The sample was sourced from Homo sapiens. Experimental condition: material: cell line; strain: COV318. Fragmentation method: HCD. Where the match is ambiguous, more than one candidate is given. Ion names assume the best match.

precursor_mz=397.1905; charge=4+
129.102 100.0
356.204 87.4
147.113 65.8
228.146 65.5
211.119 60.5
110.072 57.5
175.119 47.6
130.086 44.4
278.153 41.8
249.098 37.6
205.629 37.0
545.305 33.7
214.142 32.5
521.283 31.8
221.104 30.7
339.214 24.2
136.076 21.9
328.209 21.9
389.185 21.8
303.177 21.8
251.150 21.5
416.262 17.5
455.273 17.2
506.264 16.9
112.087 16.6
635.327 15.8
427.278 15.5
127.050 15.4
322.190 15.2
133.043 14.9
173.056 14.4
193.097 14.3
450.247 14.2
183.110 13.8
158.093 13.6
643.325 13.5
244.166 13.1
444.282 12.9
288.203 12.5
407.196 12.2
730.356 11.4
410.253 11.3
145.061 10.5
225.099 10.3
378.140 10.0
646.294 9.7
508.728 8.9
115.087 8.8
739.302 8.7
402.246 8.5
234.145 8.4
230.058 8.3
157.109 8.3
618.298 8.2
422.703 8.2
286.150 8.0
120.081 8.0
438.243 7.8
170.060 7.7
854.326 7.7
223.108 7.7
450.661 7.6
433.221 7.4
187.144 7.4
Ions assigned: 147.11 (y1 +K) | 278.15 (y2 +M) | 407.20 (y3 +E) | 506.26 (y4 +V) | 643.33 (y5 +H) | 730.36 (y6 +S) | 422.70 (y7^2+ +N) | 508.73 (y9^2+ +GD) | 228.15 (b2 +AR) | 356.20 (b3 +Q) | 455.27 (b4 +V) | 129.10 (y1-18) | 130.09 (y1-17) | 389.19 (y3-18) | 211.12 (b2-17) | 438.24 (b4-17) | 328.21 (a3) | 427.28 (a4) | 145.06 (internal-DG-28) | 173.06 (internal-DG) | 225.10 (internal-SH) | 110.07 (imm(H)) | 112.09 (imm(R-17))
Match: ARQVDGDNSHVEMK
Est. probability: 99%
Elemental formula: C63H104N22O24S | Precursor mass error: +0.9 ppm | Intensity explained: 52% | Backbone bonds with an ion: 11 of 13 | From protein: Transferrin receptor protein 1 (TFRC, P02786) | Protein positions: 26-39 | Organism: Homo sapiens | Residues whose order the peaks leave open: A1-R2, G6-D7